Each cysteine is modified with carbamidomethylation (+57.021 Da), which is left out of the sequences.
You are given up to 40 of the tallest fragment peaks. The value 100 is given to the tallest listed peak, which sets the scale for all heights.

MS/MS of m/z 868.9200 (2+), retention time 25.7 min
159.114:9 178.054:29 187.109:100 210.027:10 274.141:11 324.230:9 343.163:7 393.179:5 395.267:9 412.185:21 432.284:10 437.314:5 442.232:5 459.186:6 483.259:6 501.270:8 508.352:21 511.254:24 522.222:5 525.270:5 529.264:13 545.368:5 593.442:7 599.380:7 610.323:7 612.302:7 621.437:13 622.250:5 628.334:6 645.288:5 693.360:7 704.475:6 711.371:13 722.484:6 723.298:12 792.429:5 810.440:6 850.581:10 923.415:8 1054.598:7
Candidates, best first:
1) SVADGVVTVTYQENSPA (confidence 90%)
Error: -0.6 ppm; Backbone bonds with an ion: 5 of 16; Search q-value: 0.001; Peptide ends: one end was not made by the enzyme
Peak identities:
159.114 9 a2
178.054 29 unassigned
187.109 100 b2
210.027 10 unassigned
274.141 11 y3
324.230 9 unassigned
343.163 7 int(VADG)
393.179 5 int(TYQ)
395.267 9 unassigned
412.185 21 b5-H2O
432.284 10 unassigned
437.314 5 unassigned
442.232 5 unassigned
459.186 6 int(QENS)
483.259 6 unassigned
501.270 8 a6
508.352 21 unassigned
511.254 24 b6-H2O
522.222 5 int(TYQE)
525.270 5 unassigned
529.264 13 b6
545.368 5 unassigned
593.442 7 unassigned
599.380 7 unassigned
610.323 7 b7-H2O
612.302 7 unassigned
621.437 13 unassigned
622.250 5 unassigned
628.334 6 b7
645.288 5 y6
693.360 7 unassigned
704.475 6 unassigned
711.371 13 b8-H2O
722.484 6 unassigned
723.298 12 unassigned
792.429 5 unassigned
810.440 6 b9-H2O
850.581 10 unassigned
923.415 8 unassigned
1054.598 7 unassigned

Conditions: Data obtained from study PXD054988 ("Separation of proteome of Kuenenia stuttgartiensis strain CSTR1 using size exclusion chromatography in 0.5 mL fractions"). The sample under study is from Candidatus Kuenenia stuttgartensis. Sample details: run type: fraction series; strain: CSTR1; material: cell extract; extract: size exclusion fraction F3 (0.5 mL); fraction: F3. Enzymatic digestion was performed using trypsin. Instrument: Orbitrap Fusion, HCD.